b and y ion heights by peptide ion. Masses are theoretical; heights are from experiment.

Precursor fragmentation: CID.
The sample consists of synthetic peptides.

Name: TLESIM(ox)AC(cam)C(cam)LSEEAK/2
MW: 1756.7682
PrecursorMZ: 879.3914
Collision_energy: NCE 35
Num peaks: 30
344.182 6 b3
347.193 6 y3
431.214 5 b4
476.235 17 y4
498.710 4 y8^2
534.228 1 y9^2
544.298 9 b5
563.267 36 y5
607.746 8 y10^2
664.288 9 y11^2
676.351 12 y6
691.333 7 b6
707.804 14 y12^2
762.370 9 b7
772.326 42 y13^2
828.867 5 y14^2
836.382 36 y7
922.401 5 b8
996.412 57 y8
1067.450 76 y9
1082.432 3 b9
1195.516 12 b10
1214.485 100 y10
1282.548 9 b11
1327.569 14 y11
1411.590 5 b12
1414.601 33 y12
1540.633 8 b13
1543.644 7 y13
1611.670 9 b14

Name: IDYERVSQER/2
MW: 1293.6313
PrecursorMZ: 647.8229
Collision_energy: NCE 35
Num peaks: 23
229.118 1 b2
304.162 1 y2
339.166 1 b5^2
387.714 8 y6^2
392.182 1 b3
432.217 1 b7^2
432.220 1 y3
452.236 1 y7^2
496.246 1 b8^2
519.252 5 y4
521.224 1 b4
533.767 100 y8^2
591.281 3 y9^2
618.321 5 y5
677.325 2 b5
774.422 1 y6
776.394 2 b6
863.426 1 b7
903.464 1 y7
991.484 2 b8
1066.528 1 y8
1120.527 12 b9
1181.555 1 y9

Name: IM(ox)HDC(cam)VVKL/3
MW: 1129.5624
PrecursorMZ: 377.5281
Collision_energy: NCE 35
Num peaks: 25
132.102 4 y1
180.136 4 y3^2
199.596 1 b3^2
229.670 1 y4^2
257.110 8 b4^2
260.197 7 y2
261.127 2 b2
309.686 5 y5^2
337.125 9 b5^2
359.265 23 y3
367.199 3 y6^2
386.659 2 b6^2
398.186 5 b3
435.729 11 y7^2
436.194 11 b7^2
458.334 12 y4
500.241 4 b8^2
509.246 100 y8^2
513.213 4 b4
618.364 4 y5
673.243 4 b5
733.391 1 y6
772.312 2 b6
870.450 1 y7
871.380 5 b7

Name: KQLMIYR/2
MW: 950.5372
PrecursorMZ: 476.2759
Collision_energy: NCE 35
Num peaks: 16
175.119 3 y1
251.146 1 b4^2
257.161 4 b2
291.657 1 y4^2
338.182 9 y2
348.199 1 y5^2
370.245 4 b3
389.220 1 b6^2
412.228 3 y6^2
451.266 9 y3
501.285 2 b4
582.307 25 y4
614.369 3 b5
695.391 70 y5
777.433 3 b6
823.449 100 y6

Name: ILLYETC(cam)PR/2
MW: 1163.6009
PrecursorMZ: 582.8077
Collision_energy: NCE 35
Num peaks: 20
175.119 1 y1
227.175 43 b2
267.129 1 y4^2
272.172 13 y2
331.650 1 y5^2
340.259 24 b3
413.182 1 y6^2
432.202 25 y3
469.724 44 y7^2
503.323 14 b4
526.266 5 y8^2
533.250 33 y4
632.365 13 b5
662.293 54 y5
733.413 10 b6
825.356 91 y6
893.444 12 b7
938.440 100 y7
990.496 1 b8
1051.524 3 y8